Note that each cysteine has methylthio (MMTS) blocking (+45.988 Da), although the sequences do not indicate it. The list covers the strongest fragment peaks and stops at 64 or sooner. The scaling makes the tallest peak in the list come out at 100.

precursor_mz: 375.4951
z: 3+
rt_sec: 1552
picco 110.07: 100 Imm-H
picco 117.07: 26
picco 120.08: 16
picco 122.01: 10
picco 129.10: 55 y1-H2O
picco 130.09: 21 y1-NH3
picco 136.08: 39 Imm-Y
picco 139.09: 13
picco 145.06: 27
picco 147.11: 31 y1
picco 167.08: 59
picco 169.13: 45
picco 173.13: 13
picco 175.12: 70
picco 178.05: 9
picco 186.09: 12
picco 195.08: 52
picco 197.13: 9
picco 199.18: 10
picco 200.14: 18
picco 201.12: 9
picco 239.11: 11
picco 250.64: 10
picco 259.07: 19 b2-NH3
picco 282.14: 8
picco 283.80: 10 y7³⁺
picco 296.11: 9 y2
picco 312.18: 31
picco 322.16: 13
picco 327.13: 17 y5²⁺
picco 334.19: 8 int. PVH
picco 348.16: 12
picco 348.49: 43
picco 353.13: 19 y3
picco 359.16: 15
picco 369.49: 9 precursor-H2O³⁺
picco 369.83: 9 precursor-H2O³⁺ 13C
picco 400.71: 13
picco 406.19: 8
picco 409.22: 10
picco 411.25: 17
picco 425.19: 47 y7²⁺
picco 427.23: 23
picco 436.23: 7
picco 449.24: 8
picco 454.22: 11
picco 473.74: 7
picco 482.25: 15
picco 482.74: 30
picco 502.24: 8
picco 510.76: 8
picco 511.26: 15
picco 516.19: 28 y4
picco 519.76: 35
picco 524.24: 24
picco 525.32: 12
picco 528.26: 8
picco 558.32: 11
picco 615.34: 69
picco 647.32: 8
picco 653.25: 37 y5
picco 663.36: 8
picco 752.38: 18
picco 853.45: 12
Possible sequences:
1. QM[+15.9949]PVHYGCK: 0.99
Mods: oxidation on M2
Chemical formula: C47H73N13O13S3
Theoretical neutral mass: 1123.4613 Da
Intensity explained: 33%
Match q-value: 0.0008
From protein: 2-oxoisovalerate dehydrogenase subunit alpha, mitochondrial (Bckdha, P11960)
Species: Rattus norvegicus
Neutral mass: 1123.463 Da

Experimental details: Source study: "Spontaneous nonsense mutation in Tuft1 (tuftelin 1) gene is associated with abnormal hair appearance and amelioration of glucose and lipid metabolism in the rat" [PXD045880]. Derived from Rattus norvegicus. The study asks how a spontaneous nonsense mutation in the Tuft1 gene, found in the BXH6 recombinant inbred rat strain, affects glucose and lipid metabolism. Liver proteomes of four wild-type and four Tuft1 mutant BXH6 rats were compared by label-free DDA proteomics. Experimental condition: strain: BXH6 recombinant inbred; material: liver; genotype: Tuft1 nonsense mutant. Proteins were proteolysed with trypsin. Instrument = Orbitrap Exploris 480; fragmentation = HCD.